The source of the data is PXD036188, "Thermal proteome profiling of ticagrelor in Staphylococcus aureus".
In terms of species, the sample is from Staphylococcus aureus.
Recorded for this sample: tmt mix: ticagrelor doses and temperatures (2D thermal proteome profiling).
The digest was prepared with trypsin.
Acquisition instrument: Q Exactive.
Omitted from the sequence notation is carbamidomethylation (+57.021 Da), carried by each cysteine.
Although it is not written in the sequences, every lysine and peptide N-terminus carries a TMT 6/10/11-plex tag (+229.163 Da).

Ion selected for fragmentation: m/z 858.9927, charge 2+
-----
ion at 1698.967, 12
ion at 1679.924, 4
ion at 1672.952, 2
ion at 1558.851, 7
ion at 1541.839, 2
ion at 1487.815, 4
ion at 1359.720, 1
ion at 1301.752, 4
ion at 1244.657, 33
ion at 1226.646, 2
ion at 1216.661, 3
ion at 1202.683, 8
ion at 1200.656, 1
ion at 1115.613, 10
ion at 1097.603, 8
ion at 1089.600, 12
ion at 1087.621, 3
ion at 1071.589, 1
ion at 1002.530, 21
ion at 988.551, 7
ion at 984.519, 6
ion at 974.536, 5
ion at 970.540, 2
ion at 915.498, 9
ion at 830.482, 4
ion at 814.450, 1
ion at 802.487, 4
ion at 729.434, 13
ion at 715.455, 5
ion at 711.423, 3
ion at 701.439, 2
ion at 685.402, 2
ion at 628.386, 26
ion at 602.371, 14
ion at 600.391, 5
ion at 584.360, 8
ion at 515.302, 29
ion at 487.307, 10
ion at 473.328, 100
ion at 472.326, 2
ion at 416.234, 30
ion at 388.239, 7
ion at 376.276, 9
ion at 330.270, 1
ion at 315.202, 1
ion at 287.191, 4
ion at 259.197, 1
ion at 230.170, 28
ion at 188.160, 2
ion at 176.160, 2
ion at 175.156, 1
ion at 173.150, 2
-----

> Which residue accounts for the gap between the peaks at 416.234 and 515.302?
The two peaks differ by 99.068; this matches valine (V), residue mass 99.068.

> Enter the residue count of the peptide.
The peptide has 12 residues.

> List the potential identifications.
* GEVLTEGSIEPK: 99%

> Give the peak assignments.
376.276 -> y1+ | 473.328 -> y2+ | 602.371 -> y3+ | 715.455 -> y4+ | 802.487 -> y5+ | 988.551 -> y7+ | 1089.600 -> y8+ | 1202.683 -> y9+ | 1301.752 -> y10+ | 287.191 -> b1+ | 416.234 -> b2+ | 515.302 -> b3+ | 628.386 -> b4+ | 729.434 -> b5+ | 915.498 -> b7+ | 1002.530 -> b8+ | 1115.613 -> b9+ | 1244.657 -> b10+ | 584.360 -> y3-H2O+ | 970.540 -> y7-H2O+ | 1071.589 -> y8-H2O+ | 711.423 -> b5-H2O+ | 984.519 -> b8-H2O+ | 1097.603 -> b9-H2O+ | 1226.646 -> b10-H2O+ | 259.197 -> a1+ | 388.239 -> a2+ | 487.307 -> a3+ | 600.391 -> a4+ | 701.439 -> a5+ | 974.536 -> a8+ | 1087.621 -> a9+ | 1216.661 -> a10+ | 230.170 -> cleaved tag

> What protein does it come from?
DNA-directed RNA polymerase subunit beta' (rpoC, P0C1T4), residues 1025 to 1036 (shared; other genes: 1).

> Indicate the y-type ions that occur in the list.
y1, y2, y3, y4, y5, y7, y8, y9 and y10.

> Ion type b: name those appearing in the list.
b1, b2, b3, b4, b5, b7, b8, b9 and b10.

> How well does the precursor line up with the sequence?
Error -0.2 ppm vs. calculated m/z 858.9928.